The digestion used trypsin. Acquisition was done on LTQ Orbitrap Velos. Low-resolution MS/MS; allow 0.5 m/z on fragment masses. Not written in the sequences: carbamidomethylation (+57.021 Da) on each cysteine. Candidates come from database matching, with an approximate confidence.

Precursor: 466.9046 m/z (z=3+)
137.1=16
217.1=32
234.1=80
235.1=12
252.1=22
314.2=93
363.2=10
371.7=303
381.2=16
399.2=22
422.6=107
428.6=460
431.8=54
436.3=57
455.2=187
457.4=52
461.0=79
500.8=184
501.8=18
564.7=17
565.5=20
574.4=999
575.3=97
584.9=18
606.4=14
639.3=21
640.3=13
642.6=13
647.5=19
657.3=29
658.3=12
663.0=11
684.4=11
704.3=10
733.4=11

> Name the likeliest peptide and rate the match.
DK(+8)FEEDR(+10)IYR(+10)
Probability: 0.99
Runners-up: none close

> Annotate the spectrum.
574.4 = y8++, 428.6 = y9+++, 371.7 = y5++, 500.8 = y7++, 422.6 = y9-H2O+++, 314.2 = y4++, 234.1 = b2-H2O, 436.3 = y6++, 657.3 = b5, 399.2 = b3, 252.1 = b2, 639.3 = b5-H2O, 565.5 = y8-H2O++, 658.3 = b5 M+1

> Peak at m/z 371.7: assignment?
Peak at m/z 371.7, assigned y5++: the last 5 residues (DRIYR), charge 2+.